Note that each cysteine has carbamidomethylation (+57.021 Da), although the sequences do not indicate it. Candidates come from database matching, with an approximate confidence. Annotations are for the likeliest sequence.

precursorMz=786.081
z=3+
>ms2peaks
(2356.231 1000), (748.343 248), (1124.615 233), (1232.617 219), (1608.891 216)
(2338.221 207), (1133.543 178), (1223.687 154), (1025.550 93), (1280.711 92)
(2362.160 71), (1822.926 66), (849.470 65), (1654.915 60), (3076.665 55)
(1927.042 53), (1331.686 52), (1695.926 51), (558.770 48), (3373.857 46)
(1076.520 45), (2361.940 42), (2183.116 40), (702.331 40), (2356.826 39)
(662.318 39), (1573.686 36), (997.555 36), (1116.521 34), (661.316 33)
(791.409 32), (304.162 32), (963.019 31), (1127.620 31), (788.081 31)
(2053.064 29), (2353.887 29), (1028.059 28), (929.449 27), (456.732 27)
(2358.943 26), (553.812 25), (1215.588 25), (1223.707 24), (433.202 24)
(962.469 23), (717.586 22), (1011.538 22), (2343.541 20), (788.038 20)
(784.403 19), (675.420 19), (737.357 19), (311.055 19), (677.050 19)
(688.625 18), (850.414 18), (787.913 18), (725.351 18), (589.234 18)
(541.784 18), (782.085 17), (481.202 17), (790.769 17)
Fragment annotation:
- 304.162: y2
- 433.202: y3
- 661.316: y5
- 748.343: y6
- 962.469: y7
- 1076.520: y8
- 1133.543: y9
- 1232.617: y10
- 1331.686: y11
- 1654.915: y14
- 702.331: b6
- 456.732: b8(2+)
- 1025.550: b9
- 1124.615: b10
- 1223.687: b11
- 1280.711: b12
- 1608.891: b14
- 1695.926: b15
- 2053.064: b18
- 1116.521: y9-NH3
- 558.770: y9-NH3(2+)
- 1215.588: y10-NH3
- 997.555: y17-NH3(2+)
- 553.812: b10-H2O(2+)
- 2356.231: precursor
Candidates, best first:
#1 SEEDKIPLLVVGNK(hib)SDLEER (prob. 90%)
Matched intensity: 69% | Backbone bonds with an ion: 11 of 19 | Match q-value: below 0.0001 | Protein match: Ras-related protein Ral-B (Ralb, Q9JIW9) | Taxon: Mus musculus | Order taken from the database: S1-I6, P7-L8, D16-L17, E19-R20

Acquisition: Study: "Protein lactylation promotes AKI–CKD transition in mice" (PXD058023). The sample analysed here came from Mus musculus. Experimental condition: material: kidney. Proteins were proteolysed with trypsin. Acquisition instrument: timsTOF Pro. Note that fragments of known charge are reported as if singly charged.